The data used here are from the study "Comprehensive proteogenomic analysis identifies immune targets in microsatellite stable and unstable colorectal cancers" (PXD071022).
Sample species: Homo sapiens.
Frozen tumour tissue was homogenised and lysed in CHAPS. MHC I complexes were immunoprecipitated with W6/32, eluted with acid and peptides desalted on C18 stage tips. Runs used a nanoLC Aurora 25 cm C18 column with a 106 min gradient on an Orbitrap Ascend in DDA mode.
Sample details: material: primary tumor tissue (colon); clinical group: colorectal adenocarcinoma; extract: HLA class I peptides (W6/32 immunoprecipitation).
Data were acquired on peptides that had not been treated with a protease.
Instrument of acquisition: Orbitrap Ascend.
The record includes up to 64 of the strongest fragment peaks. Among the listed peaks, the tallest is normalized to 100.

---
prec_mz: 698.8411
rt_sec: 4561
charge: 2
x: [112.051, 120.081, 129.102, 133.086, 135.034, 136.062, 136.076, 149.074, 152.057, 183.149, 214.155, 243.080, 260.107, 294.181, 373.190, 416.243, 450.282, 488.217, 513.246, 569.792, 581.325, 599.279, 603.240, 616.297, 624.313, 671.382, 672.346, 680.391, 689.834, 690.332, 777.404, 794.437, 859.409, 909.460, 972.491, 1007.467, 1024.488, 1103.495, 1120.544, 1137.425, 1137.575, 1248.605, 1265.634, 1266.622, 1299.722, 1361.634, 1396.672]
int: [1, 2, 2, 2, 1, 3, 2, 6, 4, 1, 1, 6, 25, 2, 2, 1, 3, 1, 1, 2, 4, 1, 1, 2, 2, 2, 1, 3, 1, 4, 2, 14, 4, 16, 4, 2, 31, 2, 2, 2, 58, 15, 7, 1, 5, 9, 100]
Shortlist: {"MQIDDNVMRKF": "99%"}
Mods: none
Elemental formula: C59H97N17O18S2
Calculated mass: 1395.6639 Da
Mass error: +2.7 ppm
Share of listed intensity explained: 85%
Bonds covered: 10 of 10
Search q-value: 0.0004
Protein match: Monoacylglycerol lipase ABHD2 (ABHD2, P08910)
Neutral mass: 1395.668 Da
Residues whose order the peaks leave open: none
Ion assignments: 120.081 Imm-F, 243.080 b2-NH3, 260.107 b2, 294.181 y2, 373.190 b3, 416.243 int. MRK, 450.282 y3, 488.217 b4, 581.325 y4, 603.240 b5, 616.297 b10 2+, 624.313 y10-H2O 2+, 680.391 y5, 689.834 parent-H2O 2+, 690.332 parent-NH3 2+, 777.404 y6-NH3, 794.437 y6, 909.460 y7, 1007.467 y8-NH3, 1024.488 y8, 1103.495 b9, 1120.544 y9-NH3, 1137.575 y9, 1248.605 y10-NH3, 1265.634 y10, 1396.672 parent